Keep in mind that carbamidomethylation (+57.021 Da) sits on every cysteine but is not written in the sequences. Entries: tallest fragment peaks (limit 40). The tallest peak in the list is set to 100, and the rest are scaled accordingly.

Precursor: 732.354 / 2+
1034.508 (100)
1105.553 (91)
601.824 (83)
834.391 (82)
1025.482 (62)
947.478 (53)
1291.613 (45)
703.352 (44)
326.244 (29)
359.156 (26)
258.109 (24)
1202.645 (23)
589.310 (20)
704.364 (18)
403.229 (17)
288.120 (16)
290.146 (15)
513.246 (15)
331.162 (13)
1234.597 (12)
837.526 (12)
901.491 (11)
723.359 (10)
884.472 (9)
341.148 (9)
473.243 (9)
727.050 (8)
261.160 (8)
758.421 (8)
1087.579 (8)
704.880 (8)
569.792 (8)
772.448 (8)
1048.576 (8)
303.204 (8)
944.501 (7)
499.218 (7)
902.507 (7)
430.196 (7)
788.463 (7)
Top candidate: ATGEASLMNWIDR [99%]
Elemental formula: C62H98N18O21S
Theoretical neutral mass: 1462.6875 Da
Intensity explained: 61%
Backbone bonds with an ion: 10 of 12
Taxon: Myxococcus xanthus
Residues whose order the peaks leave open: A1-T2, D12-R13
Matched peaks:
290.15 → y2 +DR
403.23 → y3 +I
589.31 → y4 +W
703.35 → y5 +N
834.39 → y6 +M
947.48 → y7 +L
1034.51 → y8 +S
1105.55 → y9 +A
1234.60 → y10 +E
1291.61 → y11 +G
359.16 → b4
430.20 → b5 +A
341.15 → b4-18
499.22 → b6-18
331.16 → a4
258.11 → internal GEA
288.12 → internal TGE

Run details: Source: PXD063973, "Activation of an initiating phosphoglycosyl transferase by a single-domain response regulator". Sample from Myxococcus xanthus DK 1622. Recorded for this sample: strain: DK1622 background; material: cells. The sample was digested using trypsin. The measurements used Orbitrap Exploris 480 as the mass spectrometer and HCD for fragmentation.